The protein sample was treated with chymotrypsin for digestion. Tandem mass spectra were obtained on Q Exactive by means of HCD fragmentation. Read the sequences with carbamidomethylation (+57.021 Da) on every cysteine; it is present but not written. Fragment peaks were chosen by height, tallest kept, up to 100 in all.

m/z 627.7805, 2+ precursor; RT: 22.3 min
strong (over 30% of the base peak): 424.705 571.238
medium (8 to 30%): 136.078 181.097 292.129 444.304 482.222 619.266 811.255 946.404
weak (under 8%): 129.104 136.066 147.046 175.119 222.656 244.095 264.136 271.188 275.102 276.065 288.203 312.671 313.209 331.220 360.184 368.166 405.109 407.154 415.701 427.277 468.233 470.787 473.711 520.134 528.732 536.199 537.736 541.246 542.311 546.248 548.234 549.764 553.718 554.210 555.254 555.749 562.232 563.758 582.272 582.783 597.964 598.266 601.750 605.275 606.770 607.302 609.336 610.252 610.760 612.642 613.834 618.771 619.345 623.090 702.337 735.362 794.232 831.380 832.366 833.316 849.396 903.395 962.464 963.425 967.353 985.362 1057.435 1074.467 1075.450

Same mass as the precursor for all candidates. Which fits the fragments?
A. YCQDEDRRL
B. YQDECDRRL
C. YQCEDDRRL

B, sequence YQDECDRRL.

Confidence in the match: secure, 99%
Assigned peaks: 288.203 [y2 +RL] | 444.304 [y3 +R] | 360.184 [y5^2 +CD] | 424.705 [y6^2 +E] | 963.425 [y7 +D] | 482.222 [y7^2] | 546.248 [y8^2 +Q] | 292.129 [b2 +YQ] | 407.154 [b3 +D] | 536.199 [b4 +E] | 811.255 [b6 +CD] | 967.353 [b7 +R] | 562.232 [b8^2 +R] | 427.277 [y3-NH3] | 702.337 [y5-NH3] | 831.380 [y6-NH3] | 415.701 [y6-H2O^2] | 946.404 [y7-NH3] | 1074.467 [y8-NH3] | 537.736 [y8-NH3^2] | 275.102 [b2-NH3] | 794.232 [b6-NH3] | 553.718 [b8-NH3^2] | 264.136 [a2] | 618.771 [precursor-H2O^2] | 619.266 [precursor-NH3^2] | 244.095 [int. QD] | 276.065 [int. CD] | 313.209 [int. RR] | 405.109 [int. DEC] | 520.134 [int. DECD] | 136.078 [Imm-Y]